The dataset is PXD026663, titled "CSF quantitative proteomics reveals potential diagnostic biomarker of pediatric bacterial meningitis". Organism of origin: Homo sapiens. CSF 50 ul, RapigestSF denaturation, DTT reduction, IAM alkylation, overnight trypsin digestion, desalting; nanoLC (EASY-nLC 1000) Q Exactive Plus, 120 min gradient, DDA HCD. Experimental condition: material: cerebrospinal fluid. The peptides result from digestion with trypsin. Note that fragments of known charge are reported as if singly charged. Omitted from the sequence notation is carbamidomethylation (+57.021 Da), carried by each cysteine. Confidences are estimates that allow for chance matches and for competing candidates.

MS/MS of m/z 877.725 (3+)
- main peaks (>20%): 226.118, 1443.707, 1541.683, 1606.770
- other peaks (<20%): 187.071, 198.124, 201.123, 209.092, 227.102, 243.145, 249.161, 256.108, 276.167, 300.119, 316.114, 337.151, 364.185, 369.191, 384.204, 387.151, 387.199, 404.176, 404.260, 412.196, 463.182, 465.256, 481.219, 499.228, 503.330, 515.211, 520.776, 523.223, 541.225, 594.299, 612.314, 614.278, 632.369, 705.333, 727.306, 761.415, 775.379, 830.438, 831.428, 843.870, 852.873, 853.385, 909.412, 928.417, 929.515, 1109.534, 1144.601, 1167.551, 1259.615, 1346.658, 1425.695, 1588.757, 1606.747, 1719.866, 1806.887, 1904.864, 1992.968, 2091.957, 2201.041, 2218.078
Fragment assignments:
- 276.167: y_2
- 404.260: y_3
- 503.330: y_4
- 632.369: y_5
- 761.415: y_6
- 928.417: y_7
- 1541.683: y_13
- 852.873: y_14 2+
- 909.412: y_15 2+
- 1904.864: y_16
- 187.071: b_2
- 316.114: b_3
- 541.225: b_5
- 727.306: b_6
- 830.438: y_7-H3PO4
- 465.256: y_8-H3PO4 2+
- 1144.601: y_10-H3PO4
- 1259.615: y_11-H3PO4
- 1346.658: y_12-H3PO4
- 1443.707: y_13-H3PO4
- 1606.770: y_14-H3PO4
- 843.870: y_14-H2O 2+
- 1719.866: y_15-H3PO4
- 1806.887: y_16-H3PO4
- 1992.968: y_17-H3PO4
- 2218.078: y_19-H3PO4
- 1109.534: y_19-H3PO4 2+
- 198.124: int. PQ-CO
- 201.123: int. SL
- 209.092: int. EP-H2O
- 226.118: int. PQ
- 227.102: int. EP
- 300.119: int. PSD
- 364.185: int. SLY
- 369.191: int. WSL-H2O
- 387.151: int. PSDS
- 387.199: int. WSL
- 412.196: int. PQW
- 463.182: int. YPSD
- 499.228: int. PQWS
- 515.211: int. PSDSQ
- 612.314: int. PQWSL
- 614.278: int. PSDSQV
- 775.379: int. PQWSLY
Rank 1: ADEPQWSLYPSDSQVS(ph)EEVKTR 99%
Molecular formula: C110H168N29O44P; Calculated monoisotopic mass: 2630.1538 Da; Share of listed intensity explained: 83%; Backbone bonds with an ion: 13 of 21; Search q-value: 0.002; Protein match: Secretogranin-1 (CHGB, P05060); Location: 134-155; Protein's organism: Homo sapiens